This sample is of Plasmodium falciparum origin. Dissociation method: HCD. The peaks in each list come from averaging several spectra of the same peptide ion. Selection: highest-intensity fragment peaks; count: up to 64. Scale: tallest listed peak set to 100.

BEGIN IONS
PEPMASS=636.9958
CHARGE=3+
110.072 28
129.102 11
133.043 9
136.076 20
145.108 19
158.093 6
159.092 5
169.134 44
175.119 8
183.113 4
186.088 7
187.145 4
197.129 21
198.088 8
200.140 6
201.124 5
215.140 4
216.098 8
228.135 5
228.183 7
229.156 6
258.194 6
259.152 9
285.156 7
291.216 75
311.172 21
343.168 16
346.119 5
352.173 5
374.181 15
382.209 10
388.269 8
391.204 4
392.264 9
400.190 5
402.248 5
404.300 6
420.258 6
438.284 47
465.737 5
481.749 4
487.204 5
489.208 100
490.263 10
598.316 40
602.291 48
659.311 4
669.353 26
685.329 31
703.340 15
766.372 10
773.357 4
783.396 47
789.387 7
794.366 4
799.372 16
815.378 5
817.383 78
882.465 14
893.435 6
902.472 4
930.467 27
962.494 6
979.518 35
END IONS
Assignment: (itraq4)-NDDITNLPVNAC(cam)FK(itraq4)
Probability: 99%
Explained intensity: 81%
Bonds covered: 13 of 13
Ion assignments: 291.22 -> y1, 438.28 -> y2, 598.32 -> y3, 669.35 -> y4, 783.40 -> y5, 882.47 -> y6, 979.52 -> y7, 490.26 -> y7^2, 259.15 -> b1, 374.18 -> b2, 489.21 -> b3, 602.29 -> b4, 703.34 -> b5, 817.38 -> b6, 930.47 -> b7, 766.37 -> y5-NH3, 962.49 -> y7-NH3, 481.75 -> y7-NH3^2, 685.33 -> b5-H2O, 799.37 -> b6-H2O, 789.39 -> a6, 902.47 -> a7, 158.09 -> internal NA-CO, 169.13 -> internal PV-CO, 186.09 -> internal NA, 187.15 -> internal IT-CO, 197.13 -> internal PV, 198.09 -> internal TN-H2O, 200.14 -> internal NL-CO, 215.14 -> internal IT, 216.10 -> internal TN, 228.14 -> internal NL, 285.16 -> internal VNA, 311.17 -> internal PVN, 346.12 -> internal NAC(cam), 382.21 -> internal PVNA, 133.04 -> imm(C(cam)), 145.11 -> intact tag